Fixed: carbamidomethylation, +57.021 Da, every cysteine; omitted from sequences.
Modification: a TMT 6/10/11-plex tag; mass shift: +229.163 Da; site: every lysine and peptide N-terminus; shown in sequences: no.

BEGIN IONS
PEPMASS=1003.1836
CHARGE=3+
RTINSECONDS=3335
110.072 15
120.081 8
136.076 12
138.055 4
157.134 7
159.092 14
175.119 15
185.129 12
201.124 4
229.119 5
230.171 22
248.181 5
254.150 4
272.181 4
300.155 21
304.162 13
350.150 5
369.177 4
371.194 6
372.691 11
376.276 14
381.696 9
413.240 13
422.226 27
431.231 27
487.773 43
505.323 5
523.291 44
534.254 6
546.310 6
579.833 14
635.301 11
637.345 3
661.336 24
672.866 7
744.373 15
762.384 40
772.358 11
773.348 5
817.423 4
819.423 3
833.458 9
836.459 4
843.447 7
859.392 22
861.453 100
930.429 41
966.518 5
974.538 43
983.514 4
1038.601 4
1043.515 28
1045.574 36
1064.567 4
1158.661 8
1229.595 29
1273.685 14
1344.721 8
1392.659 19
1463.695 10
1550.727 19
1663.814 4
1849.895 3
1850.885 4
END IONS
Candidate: STQDTVIALDALSAYWIASHTTEER 0.99
Modified residues: only the fixed ones
Formula: C129[13C]4H208N33[15N]O45
Intensity explained: 71%
Cleavages seen: 21 of 24
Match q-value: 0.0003
Observed mass: 3006.529 Da
Ion assignments:
  861.45 b6
  974.54 b7
  930.43 y8
  762.38 b5
  1045.57 b8
  1229.60 y10
  1043.52 y9
  661.34 b4
  230.17 tag ion
  859.39 y7
  300.16 int. ALD
  1392.66 y11
  1550.73 y13
  110.07 imm(H)
  744.37 b5-H2O
  175.12 y1
  159.09 imm(W)
  1273.69 b10
  304.16 y2
  413.24 int. IALD
  136.08 imm(Y)
  185.13 int. IA
  772.36 y6
  635.30 y5
  1463.70 y12
  833.46 a6
  1344.72 b11
  1158.66 b9
  157.13 int. IA-CO
  843.45 b6-H2O
  546.31 b3
  534.25 y4
  371.19 int. ALDA
  350.15 int. YW
  229.12 int. LD
  1663.81 y14
  201.12 int. TV

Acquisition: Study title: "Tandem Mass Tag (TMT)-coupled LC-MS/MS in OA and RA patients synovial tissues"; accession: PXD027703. Source organism: Homo sapiens. Conditions of this sample: run type: fraction series; material: synovial tissue; mixed groups: rheumatoid arthritis pools and osteoarthritis pools; extract: high pH reversed-phase peptide fraction. The protease here was trypsin. Spectra from Q Exactive, fragmentation method HCD.